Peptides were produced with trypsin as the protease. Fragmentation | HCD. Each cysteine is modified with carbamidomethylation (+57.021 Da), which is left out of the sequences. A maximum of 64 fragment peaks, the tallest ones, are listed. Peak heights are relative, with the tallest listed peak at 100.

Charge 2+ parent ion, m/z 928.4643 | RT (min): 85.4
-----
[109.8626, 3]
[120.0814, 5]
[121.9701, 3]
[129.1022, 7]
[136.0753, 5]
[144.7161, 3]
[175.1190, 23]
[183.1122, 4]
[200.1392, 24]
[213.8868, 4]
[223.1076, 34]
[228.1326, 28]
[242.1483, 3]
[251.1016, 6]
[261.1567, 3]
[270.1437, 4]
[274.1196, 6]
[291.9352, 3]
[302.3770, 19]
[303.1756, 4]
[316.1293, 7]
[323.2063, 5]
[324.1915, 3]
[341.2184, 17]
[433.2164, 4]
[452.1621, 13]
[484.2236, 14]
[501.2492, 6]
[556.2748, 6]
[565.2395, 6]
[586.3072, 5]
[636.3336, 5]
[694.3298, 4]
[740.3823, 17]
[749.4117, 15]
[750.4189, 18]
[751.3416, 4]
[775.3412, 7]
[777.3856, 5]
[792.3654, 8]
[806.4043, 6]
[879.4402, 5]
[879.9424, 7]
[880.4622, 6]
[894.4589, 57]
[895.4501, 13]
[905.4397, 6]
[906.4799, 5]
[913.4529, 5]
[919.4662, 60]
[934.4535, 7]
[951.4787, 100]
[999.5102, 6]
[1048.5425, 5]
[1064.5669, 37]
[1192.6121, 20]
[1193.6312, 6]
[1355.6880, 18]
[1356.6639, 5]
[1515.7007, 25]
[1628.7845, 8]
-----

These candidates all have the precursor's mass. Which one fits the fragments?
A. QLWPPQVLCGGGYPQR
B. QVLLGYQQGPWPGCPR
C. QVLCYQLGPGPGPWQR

Answer: C (QVLCYQLGPGPGPWQR). Matched b and y fragment ions: 3 for A, 5 for B and 16 for C.

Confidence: secure, 99%
Explained peaks: {"Imm-Y": 136.08, "y1": 175.12, "a2": 200.14, "b2": 228.13, "int QL": 242.15, "int LC": 274.12, "y2": 303.18, "b3-H2O": 323.21, "b3-NH3": 324.19, "b3": 341.22, "int CYQ": 452.16, "b4-NH3": 484.22, "b4": 501.25, "int LCYQ": 565.24, "y4": 586.31, "y6": 740.38, "b6-NH3": 775.34, "b6": 792.37, "y14-NH3++": 806.40, "y8": 894.46, "b7": 905.44, "p-H2O++": 919.47, "y9-NH3": 934.45, "y9": 951.48, "y10": 1064.57, "y11": 1192.61, "y12": 1355.69, "y13": 1515.70, "y14": 1628.78}